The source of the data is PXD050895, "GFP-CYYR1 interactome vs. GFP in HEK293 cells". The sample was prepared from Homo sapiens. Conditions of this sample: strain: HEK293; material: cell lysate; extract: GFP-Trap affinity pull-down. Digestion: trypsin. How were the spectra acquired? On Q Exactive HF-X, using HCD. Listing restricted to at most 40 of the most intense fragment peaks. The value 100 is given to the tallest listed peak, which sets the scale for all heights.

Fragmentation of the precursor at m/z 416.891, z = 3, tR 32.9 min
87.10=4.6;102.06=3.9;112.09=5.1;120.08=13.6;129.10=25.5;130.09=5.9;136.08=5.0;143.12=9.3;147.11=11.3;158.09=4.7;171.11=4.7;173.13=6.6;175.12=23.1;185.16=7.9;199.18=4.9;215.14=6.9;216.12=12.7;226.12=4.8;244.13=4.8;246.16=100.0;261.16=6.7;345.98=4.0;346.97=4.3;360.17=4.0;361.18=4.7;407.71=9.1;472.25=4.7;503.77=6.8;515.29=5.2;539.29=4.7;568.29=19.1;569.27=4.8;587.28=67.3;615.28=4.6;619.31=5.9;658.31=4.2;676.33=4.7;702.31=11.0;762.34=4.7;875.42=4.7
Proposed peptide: IEERAEFLNK 0.99
Chemical formula: C55H89N15O18 | Matched intensity: 25% | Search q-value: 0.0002 | Organism: Homo sapiens | Precursor neutral mass: 1247.651 Da | Order not fixed by the main ion series: E3-F7
Annotated peaks: 102.06 = immonium E; 112.09 = immonium R-NH3; 120.08 = immonium F; 129.10 = y1-H2O; 130.09 = y1-NH3; 147.11 = y1; 215.14 = a2; 244.13 = y2-NH3; 261.16 = y2; 503.77 = y8(2+); 568.29 = y9(2+); 875.42 = b7